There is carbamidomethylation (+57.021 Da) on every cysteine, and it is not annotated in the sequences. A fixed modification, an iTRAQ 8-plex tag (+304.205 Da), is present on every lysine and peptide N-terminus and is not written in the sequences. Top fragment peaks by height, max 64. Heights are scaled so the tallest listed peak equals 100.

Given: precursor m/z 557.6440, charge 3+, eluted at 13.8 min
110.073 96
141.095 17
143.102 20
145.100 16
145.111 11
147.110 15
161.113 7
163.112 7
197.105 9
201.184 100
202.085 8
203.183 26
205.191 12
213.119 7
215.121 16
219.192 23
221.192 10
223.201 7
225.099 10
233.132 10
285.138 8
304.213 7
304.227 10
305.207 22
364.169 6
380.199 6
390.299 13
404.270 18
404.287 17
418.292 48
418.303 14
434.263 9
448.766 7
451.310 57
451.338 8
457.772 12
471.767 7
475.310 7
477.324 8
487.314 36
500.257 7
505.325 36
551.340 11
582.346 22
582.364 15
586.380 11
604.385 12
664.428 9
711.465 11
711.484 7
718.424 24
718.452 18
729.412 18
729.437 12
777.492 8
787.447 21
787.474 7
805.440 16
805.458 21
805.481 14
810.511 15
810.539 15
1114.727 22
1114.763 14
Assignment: LSVNSHFMK (high, 99%)
Molecular formula: C61[13C]14H123N19[15N]2O19S
Intensity explained: 34%
Residues whose order the peaks leave open: none
Identified fragments: 110.07 (immonium H); 390.30 (a1); 418.29 (b1); 451.31 (y1); 471.77 (b6²⁺); 487.31 (b2-H2O); 505.33 (b2); 582.36 (y2); 586.38 (b3-H2O); 604.39 (b3); 718.45 (b4); 729.44 (y3); 787.47 (b5-H2O); 805.48 (b5)

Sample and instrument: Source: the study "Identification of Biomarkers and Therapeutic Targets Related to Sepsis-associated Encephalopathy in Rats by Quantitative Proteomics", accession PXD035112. The sample is from Rattus norvegicus. Recorded for this sample: strain: Sprague-Dawley; material: whole brain tissue; time: 24 h after surgery; mixed groups: cecal ligation and puncture sepsis and sham surgery. Protease for the digest: trypsin. Measurements were performed with TripleTOF 5600 as the instrument.